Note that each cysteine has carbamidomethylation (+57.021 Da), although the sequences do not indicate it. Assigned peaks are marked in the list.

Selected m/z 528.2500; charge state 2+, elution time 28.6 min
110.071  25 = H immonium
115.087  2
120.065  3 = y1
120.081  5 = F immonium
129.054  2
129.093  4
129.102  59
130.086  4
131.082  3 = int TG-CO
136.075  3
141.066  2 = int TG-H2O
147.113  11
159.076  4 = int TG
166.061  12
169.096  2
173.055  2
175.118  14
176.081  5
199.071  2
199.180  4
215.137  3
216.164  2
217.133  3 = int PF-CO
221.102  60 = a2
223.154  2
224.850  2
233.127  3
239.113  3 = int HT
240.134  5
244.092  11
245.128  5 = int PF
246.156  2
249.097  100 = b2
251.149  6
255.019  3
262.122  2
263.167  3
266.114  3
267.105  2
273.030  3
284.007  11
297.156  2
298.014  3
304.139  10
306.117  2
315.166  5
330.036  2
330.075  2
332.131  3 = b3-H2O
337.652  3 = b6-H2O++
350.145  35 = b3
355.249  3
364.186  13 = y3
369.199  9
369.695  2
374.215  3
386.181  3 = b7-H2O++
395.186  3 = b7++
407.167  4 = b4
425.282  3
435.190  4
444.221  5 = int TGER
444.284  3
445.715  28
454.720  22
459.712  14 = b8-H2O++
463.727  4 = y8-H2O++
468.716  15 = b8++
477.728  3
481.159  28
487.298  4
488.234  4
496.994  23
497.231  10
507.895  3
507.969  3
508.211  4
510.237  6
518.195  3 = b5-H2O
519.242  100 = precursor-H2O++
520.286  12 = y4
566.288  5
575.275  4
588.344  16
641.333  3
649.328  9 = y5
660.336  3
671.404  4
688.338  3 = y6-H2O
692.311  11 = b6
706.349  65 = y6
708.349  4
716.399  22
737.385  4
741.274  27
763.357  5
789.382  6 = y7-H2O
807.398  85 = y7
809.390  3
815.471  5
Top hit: [Gln->pyro-Glu]-QHTGERPFT
Conf.: high, 99%
Modifications: cyclisation to pyroglutamate on the N-terminus; Formula: C46H66N14O15; Calculated mass: 1054.4832 Da; Precursor error: +2.1 ppm; Intensity explained: 56%; Bonds covered: 7 of 8; Taxon: Homo sapiens; Observed mass: 1054.485 Da

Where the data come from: Species: Homo sapiens. Fragmentation was done with HCD.